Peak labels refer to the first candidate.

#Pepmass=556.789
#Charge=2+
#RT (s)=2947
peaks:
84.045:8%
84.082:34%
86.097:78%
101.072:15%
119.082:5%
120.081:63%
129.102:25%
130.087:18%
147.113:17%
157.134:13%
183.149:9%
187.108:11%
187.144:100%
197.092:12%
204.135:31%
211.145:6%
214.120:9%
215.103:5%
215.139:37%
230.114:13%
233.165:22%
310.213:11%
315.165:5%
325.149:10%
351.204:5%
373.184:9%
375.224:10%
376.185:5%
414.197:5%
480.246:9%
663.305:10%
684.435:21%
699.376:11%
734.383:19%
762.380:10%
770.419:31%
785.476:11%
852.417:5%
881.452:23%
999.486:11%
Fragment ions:
mz,ion
84.082,imm. K-17
86.097,imm. L/I
120.081,imm. F
129.102,y1-18
130.087,y1-17
147.113,y1
233.165,a2
315.165,y2-18
376.185,b3
480.246,y3
762.380,b7-18
852.417,y7
999.486,y8
Matches:
- IFDVSAFE(cam)K	75%
- another sequence or form	25%

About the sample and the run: The sample derives from Sordaria macrospora. Sample details: genotype: wild type; medium: SWG medium. Digestion protease: trypsin. MS/MS on Q Exactive HF, fragmentation by HCD.